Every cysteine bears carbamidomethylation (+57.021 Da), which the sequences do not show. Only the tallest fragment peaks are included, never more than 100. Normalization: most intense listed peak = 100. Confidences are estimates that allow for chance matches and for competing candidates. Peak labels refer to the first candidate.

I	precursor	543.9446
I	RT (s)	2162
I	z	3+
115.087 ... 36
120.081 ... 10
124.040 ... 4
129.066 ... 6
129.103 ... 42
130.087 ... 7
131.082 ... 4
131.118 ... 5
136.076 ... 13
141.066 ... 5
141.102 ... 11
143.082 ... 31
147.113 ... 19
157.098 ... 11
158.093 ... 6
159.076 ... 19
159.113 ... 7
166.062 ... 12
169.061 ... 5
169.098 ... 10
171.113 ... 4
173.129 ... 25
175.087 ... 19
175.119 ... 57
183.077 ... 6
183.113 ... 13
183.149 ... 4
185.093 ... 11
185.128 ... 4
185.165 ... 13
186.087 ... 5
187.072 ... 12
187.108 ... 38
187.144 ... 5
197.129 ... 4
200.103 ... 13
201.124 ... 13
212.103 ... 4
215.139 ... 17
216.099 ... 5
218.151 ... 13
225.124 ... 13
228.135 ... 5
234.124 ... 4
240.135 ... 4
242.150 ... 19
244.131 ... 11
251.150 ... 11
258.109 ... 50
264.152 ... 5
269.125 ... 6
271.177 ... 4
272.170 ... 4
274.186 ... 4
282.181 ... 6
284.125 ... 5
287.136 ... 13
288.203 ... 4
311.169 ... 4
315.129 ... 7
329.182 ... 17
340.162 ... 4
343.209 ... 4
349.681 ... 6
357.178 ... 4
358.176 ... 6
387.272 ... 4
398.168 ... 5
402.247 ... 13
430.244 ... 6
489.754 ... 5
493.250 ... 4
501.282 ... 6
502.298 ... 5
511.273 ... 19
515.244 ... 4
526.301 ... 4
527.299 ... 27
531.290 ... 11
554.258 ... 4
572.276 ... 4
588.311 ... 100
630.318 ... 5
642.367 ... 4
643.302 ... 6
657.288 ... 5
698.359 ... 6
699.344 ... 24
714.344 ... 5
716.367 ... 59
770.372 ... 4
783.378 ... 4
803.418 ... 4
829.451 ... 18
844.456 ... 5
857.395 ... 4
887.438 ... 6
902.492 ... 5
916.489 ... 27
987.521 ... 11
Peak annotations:
175.119  y1 +R
274.186  y2 +V
402.247  y3 +Q
531.290  y4 +E
588.311  y5 +G
716.367  y6 +Q
829.451  y7 +L
916.489  y8 +S
987.521  y9 +A
143.082  b2 +AA
258.109  b3 +D
357.178  b4 +V
515.244  b6 +SA
572.276  b7 +G
643.302  b8 +A
714.344  b9 +A
158.093  y1-NH3
698.359  y6-H2O
699.344  y6-NH3
349.681  y6-H2O^2+
554.258  b7-H2O
115.087  a2
329.182  a4
129.066  int(AG)
131.082  int(SA-CO)
141.066  int(SA-H2O)
159.076  int(SA)
159.113  int(VS-CO)
169.098  int(VS-H2O)
173.129  int(SL-CO)
183.113  int(SL-H2O)
186.087  int(QG)
187.072  int(AD)
187.108  int(VS)
200.103  int(AGA)
201.124  int(SL)
216.099  int(SAG)
228.135  int(QV)
242.150  int(LQ)
287.136  int(SAGA)
315.129  int(QGE)
ID: AADVSAGAASLQGEQVR (very strong, 99%)
Elemental formula: C66H112N22O26; Precursor error: +0.1 ppm; Share of listed intensity explained: 61%; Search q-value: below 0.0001; Measured neutral mass: 1628.812 Da

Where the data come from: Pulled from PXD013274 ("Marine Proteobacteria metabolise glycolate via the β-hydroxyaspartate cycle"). Species sampled: Paracoccus denitrificans PD1222. Experimental condition: strain: PD1222; material: cells; time: mid-exponential phase; extract: SDS lysate, tryptic peptides (SP3). Proteins were cut into peptides with trypsin. The instrument used was Q Exactive.